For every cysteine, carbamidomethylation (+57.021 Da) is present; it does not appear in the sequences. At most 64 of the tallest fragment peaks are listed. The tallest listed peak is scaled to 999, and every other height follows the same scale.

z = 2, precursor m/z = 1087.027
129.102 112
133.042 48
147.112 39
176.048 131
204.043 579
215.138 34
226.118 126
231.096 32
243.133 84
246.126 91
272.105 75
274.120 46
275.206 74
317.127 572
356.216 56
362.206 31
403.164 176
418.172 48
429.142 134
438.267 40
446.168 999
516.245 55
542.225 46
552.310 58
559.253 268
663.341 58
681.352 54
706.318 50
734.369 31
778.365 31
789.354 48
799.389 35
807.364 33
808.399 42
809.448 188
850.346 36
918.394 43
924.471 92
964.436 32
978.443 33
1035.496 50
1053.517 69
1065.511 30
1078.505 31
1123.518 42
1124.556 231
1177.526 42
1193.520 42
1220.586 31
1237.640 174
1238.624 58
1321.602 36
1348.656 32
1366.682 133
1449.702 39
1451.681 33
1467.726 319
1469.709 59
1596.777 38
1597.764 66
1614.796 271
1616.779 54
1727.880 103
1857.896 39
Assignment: [Carbamyl]-CLELFTELAEDKENYKK (confidence 0.99)
Modified residues: carbamylation on the N-terminus | Calculated monoisotopic mass: 2172.0409 Da | Share of listed intensity explained: 79% | Protein match: Heat shock protein HSP 90-alpha (HSP90AA1, P07900) | Location: 420-436
Peak assignments: 129.102 y1-H2O; 133.042 immonium C(cam); 147.112 y1; 176.048 a1; 204.043 b1; 215.138 int(LE-CO); 231.096 int(TE); 243.133 int(LE); 275.206 y2; 317.127 b2; 356.216 int(LEL); 362.206 int(LFT); 418.172 a3; 438.267 y3; 446.168 b3; 552.310 y4; 559.253 b4; 663.341 y5-H2O; 681.352 y5; 706.318 b5; 734.369 y12++; 789.354 b6-H2O; 799.389 y13-NH3++; 807.364 b6; 809.448 y6; 918.394 b7-H2O; 924.471 y7; 1035.496 y8-H2O; 1053.517 y8; 1078.505 parent-NH3++; 1124.556 y9; 1237.640 y10; 1348.656 y11-H2O; 1366.682 y11; 1449.702 y12-H2O; 1467.726 y12; 1596.777 y13-H2O; 1597.764 y13-NH3; 1614.796 y13; 1727.880 y14

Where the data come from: Species: Homo sapiens. Conditions of this sample: clinical group: histologically normal; time: fetal; material: testis; extract: basic reversed-phase peptide fractionation; method: basic reversed-phase fractionation, LTQ Orbitrap Elite; fraction: 04. Enzyme used for proteolysis: trypsin. Frag. method: HCD.